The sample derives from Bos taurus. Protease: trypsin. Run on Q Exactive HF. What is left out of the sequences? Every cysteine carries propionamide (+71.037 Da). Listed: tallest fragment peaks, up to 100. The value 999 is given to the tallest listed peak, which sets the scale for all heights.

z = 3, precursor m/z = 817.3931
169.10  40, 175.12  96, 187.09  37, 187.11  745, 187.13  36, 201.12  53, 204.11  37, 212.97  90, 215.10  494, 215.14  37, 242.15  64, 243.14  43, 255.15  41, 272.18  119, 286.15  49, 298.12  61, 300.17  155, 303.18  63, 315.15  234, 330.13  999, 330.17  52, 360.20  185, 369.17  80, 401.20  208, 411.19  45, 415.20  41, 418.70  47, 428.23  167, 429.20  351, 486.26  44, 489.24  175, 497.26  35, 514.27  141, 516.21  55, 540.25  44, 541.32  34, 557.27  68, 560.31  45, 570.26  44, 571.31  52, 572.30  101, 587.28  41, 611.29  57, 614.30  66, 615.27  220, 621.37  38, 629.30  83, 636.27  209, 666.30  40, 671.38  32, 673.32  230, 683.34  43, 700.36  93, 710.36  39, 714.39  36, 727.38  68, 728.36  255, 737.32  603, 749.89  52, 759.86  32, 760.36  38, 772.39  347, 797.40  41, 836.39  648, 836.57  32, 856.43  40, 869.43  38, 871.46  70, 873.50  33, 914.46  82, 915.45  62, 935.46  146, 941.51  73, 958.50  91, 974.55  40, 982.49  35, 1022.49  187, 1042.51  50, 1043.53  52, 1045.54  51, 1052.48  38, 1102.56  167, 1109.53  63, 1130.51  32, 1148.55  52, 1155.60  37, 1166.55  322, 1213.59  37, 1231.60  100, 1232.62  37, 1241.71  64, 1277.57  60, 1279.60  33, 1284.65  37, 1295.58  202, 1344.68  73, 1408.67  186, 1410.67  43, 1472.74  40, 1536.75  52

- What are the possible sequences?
  DVDVWLWQLEGSSVVTM(ox)EGQR
Confidence: 0.99

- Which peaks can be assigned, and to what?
  - y1, 175.12
- a2, 187.11
- internal-VT, 201.12
- b2, 215.10
- internal-LE-CO, 215.14
- internal-QL, 242.15
- internal-LE, 243.14
- internal-WL-CO, 272.18
- y2-NH3, 286.15
- internal-WL, 300.17
- y2, 303.18
- internal-WQ, 315.15
- b3, 330.13
- y3, 360.20
- y6^2, 369.17
- b4-H2O, 411.19
- y7^2, 418.70
- internal-LWQ, 428.23
- b4, 429.20
- y4, 489.24
- internal-DVWL, 514.27
- internal-LWQL, 541.32
- internal-WQLE, 557.27
- a5, 587.28
- b5, 615.27
- y5, 636.27
- b6-H2O, 710.36
- b6, 728.36
- y6, 737.32
- y14-H2O^2, 759.86
- y14-NH3^2, 760.36
- y7-CH4SO, 772.39
- y7, 836.39
- y8, 935.46
- y9-CH4SO, 958.50
- y9, 1022.49
- b8, 1042.51
- y10, 1109.53
- y11, 1166.55
- y12-CH4SO, 1231.60
- y12-H2O, 1277.57
- y12, 1295.58
- y13-CH4SO, 1344.68
- y13, 1408.67
- b12-H2O, 1410.67
- y14-CH4SO, 1472.74
- y14, 1536.75

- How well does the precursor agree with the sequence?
  That is an error of -0.4 ppm, since the calculated m/z is 817.3934.

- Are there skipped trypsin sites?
  No site was missed.